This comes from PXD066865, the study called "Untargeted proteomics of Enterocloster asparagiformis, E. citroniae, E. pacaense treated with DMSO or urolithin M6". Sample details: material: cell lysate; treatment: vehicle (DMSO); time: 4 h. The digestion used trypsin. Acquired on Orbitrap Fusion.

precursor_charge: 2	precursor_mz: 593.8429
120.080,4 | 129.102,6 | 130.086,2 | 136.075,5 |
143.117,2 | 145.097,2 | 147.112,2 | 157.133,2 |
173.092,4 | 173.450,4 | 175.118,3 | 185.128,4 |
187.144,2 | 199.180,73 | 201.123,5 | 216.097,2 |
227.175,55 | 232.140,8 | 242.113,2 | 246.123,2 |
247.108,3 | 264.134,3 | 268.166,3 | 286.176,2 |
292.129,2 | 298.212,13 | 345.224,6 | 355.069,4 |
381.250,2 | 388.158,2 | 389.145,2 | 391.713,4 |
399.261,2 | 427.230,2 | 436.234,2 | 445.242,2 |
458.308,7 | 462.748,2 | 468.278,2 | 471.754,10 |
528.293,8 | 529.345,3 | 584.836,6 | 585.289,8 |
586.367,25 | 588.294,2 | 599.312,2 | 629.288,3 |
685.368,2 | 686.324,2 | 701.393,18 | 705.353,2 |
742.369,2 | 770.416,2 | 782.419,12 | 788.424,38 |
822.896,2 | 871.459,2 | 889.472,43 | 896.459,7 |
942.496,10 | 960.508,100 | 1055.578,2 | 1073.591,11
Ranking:
1. ILATSDGALLGR, probability 0.99
Elemental formula: C51H91N15O17
Monoisotopic mass: 1185.6717 Da
Mass error: -0.4 ppm
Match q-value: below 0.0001
Observed mass: 1185.671 Da
Fragment annotation: 145.097 (internal-AT-CO); 157.133 (internal-LA-CO); 173.092 (internal-AT); 175.118 (y1+); 185.128 (internal-LA); 199.180 (a2+); 227.175 (b2+); 232.140 (y2+); 268.166 (internal-LAT-H2O); 286.176 (internal-LAT); 298.212 (b3+); 345.224 (y3+); 381.250 (b4-H2O+); 399.261 (b4+); 436.234 (y9-H2O++); 445.242 (y9++); 458.308 (y4+); 468.278 (b5-H2O+); 471.754 (y10-H2O++); 528.293 (y11-H2O++); 529.345 (y5+); 584.836 (p-H2O++); 586.367 (y6+); 701.393 (y7+); 770.416 (y8-H2O+); 788.424 (y8+); 871.459 (y9-H2O+); 889.472 (y9+); 942.496 (y10-H2O+); 960.508 (y10+); 1055.578 (y11-H2O+); 1073.591 (y11+)